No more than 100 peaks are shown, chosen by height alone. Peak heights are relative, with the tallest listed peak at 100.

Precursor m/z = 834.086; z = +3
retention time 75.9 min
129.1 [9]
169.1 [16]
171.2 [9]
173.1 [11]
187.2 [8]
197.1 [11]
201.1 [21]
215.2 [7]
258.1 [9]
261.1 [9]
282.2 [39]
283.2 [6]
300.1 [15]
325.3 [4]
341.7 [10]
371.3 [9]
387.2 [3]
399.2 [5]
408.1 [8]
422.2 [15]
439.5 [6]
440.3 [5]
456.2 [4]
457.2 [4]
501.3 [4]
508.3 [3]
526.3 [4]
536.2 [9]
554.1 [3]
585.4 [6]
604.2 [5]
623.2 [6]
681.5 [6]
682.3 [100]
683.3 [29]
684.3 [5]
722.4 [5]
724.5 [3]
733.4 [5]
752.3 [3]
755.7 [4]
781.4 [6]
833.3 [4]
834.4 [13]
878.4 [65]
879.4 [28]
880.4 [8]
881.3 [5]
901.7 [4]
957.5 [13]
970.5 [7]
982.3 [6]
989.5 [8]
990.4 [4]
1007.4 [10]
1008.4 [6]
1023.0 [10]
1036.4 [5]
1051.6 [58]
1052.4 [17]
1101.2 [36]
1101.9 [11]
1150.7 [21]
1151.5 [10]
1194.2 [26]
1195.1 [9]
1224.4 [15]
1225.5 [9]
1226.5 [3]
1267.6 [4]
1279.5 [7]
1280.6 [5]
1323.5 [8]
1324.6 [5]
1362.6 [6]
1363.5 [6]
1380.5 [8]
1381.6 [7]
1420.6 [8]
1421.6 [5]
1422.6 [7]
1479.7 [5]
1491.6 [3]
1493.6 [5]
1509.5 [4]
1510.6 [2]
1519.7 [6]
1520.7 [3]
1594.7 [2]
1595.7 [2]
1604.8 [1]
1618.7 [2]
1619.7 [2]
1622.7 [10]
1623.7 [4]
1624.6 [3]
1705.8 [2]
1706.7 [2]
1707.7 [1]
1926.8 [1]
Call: ISVVGMYRN(+0.98)EETLEPVPYFQK [0.95]
Bond coverage: 16 of 20; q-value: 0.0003; Precursor neutral mass: 2499.236 Da; Residues whose order the peaks leave open: Y7-R8, F19-K21
Assigned peaks:
- y(1)-H2O, 129.1
- a(2), 173.1
- b(2), 201.1
- y(2)-NH3, 258.1
- b(3)-H2O, 282.2
- b(3), 300.1
- y(5)^2, 341.7
- a(4), 371.3
- b(4), 399.2
- y(3), 422.2
- b(5), 456.2
- y(4), 585.4
- y(5), 682.3
- y(5) iso1, 683.3
- a(7), 722.4
- y(6), 781.4
- y(7), 878.4
- y(7) iso1, 879.4
- y(15)^2, 957.5
- y(8)-H2O, 989.5
- y(8)-H2O iso1, 990.4
- y(8), 1007.4
- y(8) iso1, 1008.4
- y(16)^2, 1023.0
- y(17)^2, 1051.6
- y(18)^2, 1101.2
- y(19)^2, 1150.7
- y(20)^2, 1194.2
- b(11), 1279.5
- b(11) iso1, 1280.6
- b(12)-H2O, 1362.6
- b(12), 1380.5
- b(12) iso1, 1381.6
- y(12), 1479.7
- b(13), 1493.6
- y(13), 1594.7
- y(13) iso1, 1595.7
- b(14)-H2O, 1604.8
- b(14), 1622.7
- b(14) iso1, 1623.7

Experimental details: Digestion of the proteins employed trypsin. Acquisition: HCD on Orbitrap Fusion. Fragment m/z values are accurate only to about 0.5.